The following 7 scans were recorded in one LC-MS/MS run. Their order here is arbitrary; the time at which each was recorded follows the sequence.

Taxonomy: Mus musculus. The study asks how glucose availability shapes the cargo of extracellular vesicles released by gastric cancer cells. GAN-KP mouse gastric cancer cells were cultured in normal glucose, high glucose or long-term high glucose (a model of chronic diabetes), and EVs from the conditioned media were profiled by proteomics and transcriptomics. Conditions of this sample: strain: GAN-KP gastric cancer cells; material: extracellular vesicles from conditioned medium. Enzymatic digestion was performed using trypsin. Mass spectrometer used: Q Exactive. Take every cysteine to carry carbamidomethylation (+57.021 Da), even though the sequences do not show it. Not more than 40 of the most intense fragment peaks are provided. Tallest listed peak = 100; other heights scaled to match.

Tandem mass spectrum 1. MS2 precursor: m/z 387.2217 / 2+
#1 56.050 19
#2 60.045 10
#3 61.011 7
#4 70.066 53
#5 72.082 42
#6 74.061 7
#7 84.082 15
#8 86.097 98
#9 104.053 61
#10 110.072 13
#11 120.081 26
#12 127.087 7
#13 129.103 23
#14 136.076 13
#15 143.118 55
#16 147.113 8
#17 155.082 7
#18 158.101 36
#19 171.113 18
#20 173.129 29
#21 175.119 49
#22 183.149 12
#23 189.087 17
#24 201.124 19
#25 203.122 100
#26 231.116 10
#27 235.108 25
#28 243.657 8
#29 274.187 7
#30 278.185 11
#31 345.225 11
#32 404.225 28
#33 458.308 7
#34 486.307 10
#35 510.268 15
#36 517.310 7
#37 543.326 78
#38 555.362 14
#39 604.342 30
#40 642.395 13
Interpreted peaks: {"175.119": "y1", "486.307": "y4", "243.657": "y4++", "543.326": "y5", "642.395": "y6", "231.116": "b2", "203.122": "a2", "127.087": "int(GP-CO)", "155.082": "int(GP)", "70.066": "immonium P", "72.082": "immonium V", "74.061": "immonium T", "86.097": "immonium L/I", "104.053": "immonium M"}
Top candidate: MVGPLTR
Certainty: 0.95
Retention time: 16.8 min

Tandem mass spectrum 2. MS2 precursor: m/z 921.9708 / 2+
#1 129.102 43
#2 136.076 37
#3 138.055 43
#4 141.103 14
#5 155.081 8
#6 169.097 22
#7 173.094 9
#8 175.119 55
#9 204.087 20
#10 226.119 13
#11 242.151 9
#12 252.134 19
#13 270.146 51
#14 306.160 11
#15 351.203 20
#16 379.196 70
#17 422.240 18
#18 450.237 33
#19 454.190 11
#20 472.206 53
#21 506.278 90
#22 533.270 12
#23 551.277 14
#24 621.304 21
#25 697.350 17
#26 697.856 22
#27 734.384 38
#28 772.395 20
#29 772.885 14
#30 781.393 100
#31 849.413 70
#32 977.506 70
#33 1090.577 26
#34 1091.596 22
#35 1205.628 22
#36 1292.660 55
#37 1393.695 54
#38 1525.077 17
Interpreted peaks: {"175.119": "y1", "306.160": "y2", "506.278": "y4", "621.304": "y5", "734.384": "y6", "849.413": "y7", "977.506": "y8", "1090.577": "y9", "1205.628": "y10", "1292.660": "y11", "1393.695": "y12", "697.350": "y12++", "781.393": "y14++", "379.196": "b4", "450.237": "b5", "551.277": "b6", "772.395": "y14-H2O++", "772.885": "y14-NH3++", "533.270": "b6-H2O", "351.203": "a4", "422.240": "a5", "141.103": "int(PA-CO)", "155.081": "int(AT-H2O)", "169.097": "int(PA)", "173.094": "int(AT)", "252.134": "int(PAT-H2O)", "270.146": "int(PAT)", "472.206": "int(PATSD)", "697.856": "y12++ 13C"}
Top candidate: (pyro)-QGLPATSDIKDIDSLMR
Certainty: 0.99
Retention time: 56.3 min

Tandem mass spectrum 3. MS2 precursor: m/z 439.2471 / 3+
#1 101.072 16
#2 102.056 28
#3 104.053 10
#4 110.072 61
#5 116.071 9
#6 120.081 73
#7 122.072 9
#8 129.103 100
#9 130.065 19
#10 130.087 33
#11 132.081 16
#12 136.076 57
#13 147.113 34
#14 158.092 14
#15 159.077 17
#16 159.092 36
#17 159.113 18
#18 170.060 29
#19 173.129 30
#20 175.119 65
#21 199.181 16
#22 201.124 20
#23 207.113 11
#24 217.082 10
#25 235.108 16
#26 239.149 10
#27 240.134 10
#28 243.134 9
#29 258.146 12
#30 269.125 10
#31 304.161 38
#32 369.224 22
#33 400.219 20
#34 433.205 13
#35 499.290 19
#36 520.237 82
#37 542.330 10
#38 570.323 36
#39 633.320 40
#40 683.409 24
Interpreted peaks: {"175.119": "y1", "304.161": "y2", "433.205": "y3", "520.237": "y4", "633.320": "y5", "400.219": "b4", "499.290": "b5", "570.323": "b6", "683.409": "b7", "158.092": "y1-NH3", "542.330": "a6", "102.056": "immonium E"}
Top candidate: KGDVVALLSEER
Certainty: 0.99
Retention time: 31.5 min

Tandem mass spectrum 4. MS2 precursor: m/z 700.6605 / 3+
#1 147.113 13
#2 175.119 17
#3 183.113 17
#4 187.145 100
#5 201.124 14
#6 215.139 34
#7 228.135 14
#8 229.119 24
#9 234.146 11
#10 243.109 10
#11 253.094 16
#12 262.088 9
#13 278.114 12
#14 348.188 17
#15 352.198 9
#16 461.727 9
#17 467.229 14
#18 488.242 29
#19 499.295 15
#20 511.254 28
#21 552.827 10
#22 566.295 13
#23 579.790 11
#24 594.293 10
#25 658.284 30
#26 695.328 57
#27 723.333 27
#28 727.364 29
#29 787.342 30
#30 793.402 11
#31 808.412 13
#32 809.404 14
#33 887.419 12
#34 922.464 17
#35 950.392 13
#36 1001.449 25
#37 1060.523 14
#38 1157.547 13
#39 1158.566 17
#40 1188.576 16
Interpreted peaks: {"147.113": "y1", "234.146": "y2", "348.188": "y3", "511.254": "y4", "658.284": "y5", "787.342": "y6", "950.392": "y7", "215.139": "b2", "352.198": "b3", "467.229": "b4", "566.295": "b5", "695.328": "b6", "808.412": "b7", "922.464": "b8", "461.727": "b8++", "594.293": "y5-CH4SO", "723.333": "y6-CH4SO", "187.145": "a2", "201.124": "int(VE-CO)", "228.135": "int(LN)", "229.119": "int(VE)", "253.094": "int(HD)", "278.114": "int(YN)"}
Top candidate: LTHDVELNLDYEM(ox)YNSK
Certainty: 0.99
Retention time: 35.2 min

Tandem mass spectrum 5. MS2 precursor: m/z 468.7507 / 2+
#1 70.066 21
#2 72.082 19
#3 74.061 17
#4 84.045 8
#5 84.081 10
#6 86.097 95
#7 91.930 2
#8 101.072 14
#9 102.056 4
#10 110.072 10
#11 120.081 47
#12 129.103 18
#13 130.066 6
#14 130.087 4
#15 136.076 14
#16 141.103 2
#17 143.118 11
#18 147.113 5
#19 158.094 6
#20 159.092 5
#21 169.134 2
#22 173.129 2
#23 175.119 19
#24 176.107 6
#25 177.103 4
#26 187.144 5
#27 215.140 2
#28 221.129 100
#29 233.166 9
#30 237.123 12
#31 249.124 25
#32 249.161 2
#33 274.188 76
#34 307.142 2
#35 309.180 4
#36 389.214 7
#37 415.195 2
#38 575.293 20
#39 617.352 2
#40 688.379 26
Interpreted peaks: {"175.119": "y1", "274.188": "y2", "389.214": "y3", "575.293": "y4", "688.379": "y5", "249.124": "b2", "158.094": "y1-NH3", "74.061": "a1", "221.129": "a2", "415.195": "int(IWD)", "72.082": "immonium V", "86.097": "immonium L/I", "120.081": "immonium F", "159.092": "immonium W"}
Top candidate: TFIWDVR
Certainty: 0.99
Retention time: 42.8 min

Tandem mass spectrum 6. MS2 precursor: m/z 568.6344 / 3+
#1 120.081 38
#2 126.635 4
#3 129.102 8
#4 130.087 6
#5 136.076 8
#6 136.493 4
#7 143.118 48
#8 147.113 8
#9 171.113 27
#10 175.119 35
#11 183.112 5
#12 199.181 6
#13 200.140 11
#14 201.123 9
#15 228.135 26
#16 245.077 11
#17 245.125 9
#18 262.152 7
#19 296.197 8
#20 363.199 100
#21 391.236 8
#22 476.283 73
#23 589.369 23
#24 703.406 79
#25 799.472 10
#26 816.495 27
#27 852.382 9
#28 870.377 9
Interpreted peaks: {"175.119": "y1", "262.152": "y2", "363.199": "y3", "476.283": "y4", "589.369": "y5", "703.406": "y6", "816.495": "y7", "171.113": "b2", "228.135": "b3", "245.125": "y2-NH3", "799.472": "y7-NH3", "870.377": "b9-H2O", "143.118": "a2", "200.140": "a3", "183.112": "int(SI-H2O)", "201.123": "int(SI)", "245.077": "int(DE)"}
Top candidate: GLGTDEDSILNLLTSR
Certainty: 0.99
Retention time: 65.5 min

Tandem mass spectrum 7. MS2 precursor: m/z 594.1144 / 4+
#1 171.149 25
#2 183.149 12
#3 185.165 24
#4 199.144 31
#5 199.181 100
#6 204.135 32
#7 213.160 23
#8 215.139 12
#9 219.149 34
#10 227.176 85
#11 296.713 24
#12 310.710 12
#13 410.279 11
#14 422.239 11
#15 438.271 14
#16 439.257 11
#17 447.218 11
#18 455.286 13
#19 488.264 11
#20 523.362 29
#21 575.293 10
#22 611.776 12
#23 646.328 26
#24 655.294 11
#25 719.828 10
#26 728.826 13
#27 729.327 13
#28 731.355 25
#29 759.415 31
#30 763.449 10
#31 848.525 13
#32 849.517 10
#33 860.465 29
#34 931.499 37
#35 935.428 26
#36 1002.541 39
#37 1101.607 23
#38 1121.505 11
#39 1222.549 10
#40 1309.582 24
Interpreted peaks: {"204.135": "y2", "488.264": "y4", "575.293": "y5", "646.328": "y6", "759.415": "y7", "860.465": "y8", "931.499": "y9", "1002.541": "y10", "1101.607": "y11", "410.279": "b4", "523.362": "b5", "310.710": "b6++", "848.525": "b8", "439.257": "int(IPVE)", "455.286": "int(VELI)"}
Top candidate: LKAPIPVELIVVVAATLASHFGK
Certainty: 0.99
Retention time: 95.3 min